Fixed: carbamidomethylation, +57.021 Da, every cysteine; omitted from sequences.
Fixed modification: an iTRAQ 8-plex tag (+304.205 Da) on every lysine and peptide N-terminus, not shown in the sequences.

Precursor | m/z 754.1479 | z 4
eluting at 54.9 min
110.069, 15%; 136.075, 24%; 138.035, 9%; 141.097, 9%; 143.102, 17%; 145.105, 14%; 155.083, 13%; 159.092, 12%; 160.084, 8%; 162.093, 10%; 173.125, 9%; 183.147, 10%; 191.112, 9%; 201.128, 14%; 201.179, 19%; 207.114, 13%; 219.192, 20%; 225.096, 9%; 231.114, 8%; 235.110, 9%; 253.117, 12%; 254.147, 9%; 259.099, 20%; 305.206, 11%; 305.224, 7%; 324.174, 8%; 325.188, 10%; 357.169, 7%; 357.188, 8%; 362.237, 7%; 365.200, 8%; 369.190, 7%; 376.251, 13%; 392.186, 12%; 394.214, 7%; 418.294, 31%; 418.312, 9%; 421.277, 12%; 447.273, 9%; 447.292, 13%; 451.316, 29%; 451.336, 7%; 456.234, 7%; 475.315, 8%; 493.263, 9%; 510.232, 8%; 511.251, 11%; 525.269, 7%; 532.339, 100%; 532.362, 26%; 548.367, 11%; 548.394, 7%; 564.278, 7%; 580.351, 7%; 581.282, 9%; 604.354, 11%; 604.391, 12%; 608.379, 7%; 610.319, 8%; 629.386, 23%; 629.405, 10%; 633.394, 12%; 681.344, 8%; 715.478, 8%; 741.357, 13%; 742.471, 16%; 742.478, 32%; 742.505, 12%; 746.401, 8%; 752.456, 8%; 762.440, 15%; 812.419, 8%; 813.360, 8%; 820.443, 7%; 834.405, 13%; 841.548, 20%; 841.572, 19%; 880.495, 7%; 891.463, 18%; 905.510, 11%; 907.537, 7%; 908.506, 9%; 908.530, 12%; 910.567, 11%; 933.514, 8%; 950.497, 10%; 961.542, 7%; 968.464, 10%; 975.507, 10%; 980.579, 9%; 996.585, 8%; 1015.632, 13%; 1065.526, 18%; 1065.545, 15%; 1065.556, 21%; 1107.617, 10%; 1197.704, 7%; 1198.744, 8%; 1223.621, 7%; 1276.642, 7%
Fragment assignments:
369.19 → y3
741.36 → y7
456.23 → y9²⁺
968.46 → y10
1065.53 → y11
1223.62 → y13
418.29 → b1
532.34 → b2
629.39 → b3
742.48 → b4
841.55 → b5
1276.64 → y14-H2O
834.41 → y17-H2O²⁺
910.57 → b6-H2O
1197.70 → b9-H2O
325.19 → int(NPL)
511.25 → int(PGVAAD)
110.07 → immonium H
136.08 → immonium Y
Sequence: LNPLVSSLSLYDIAGTPGVAADVSHVN (confidence 90%)
PTMs: only the fixed ones | Elemental formula: C127[13C]7H217N34[15N]O43 | Calculated monoisotopic mass: 3012.6075 Da | Mass error: -14.9 ppm | Matched intensity: 30% | Bond coverage: 11 of 26 | Organism: Arachis hypogaea | Precursor neutral mass: 3012.562 Da | Cleavage: one end was not made by the enzyme

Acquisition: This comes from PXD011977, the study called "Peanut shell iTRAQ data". This sample is of Arachis hypogaea origin. Conditions of this sample: run type: fraction series; material: shell; extract: high-pH reversed-phase peptide fraction; itraq channels: mixed treatment conditions. Protease for the digest: trypsin. What were the spectra measured on? TripleTOF 5600.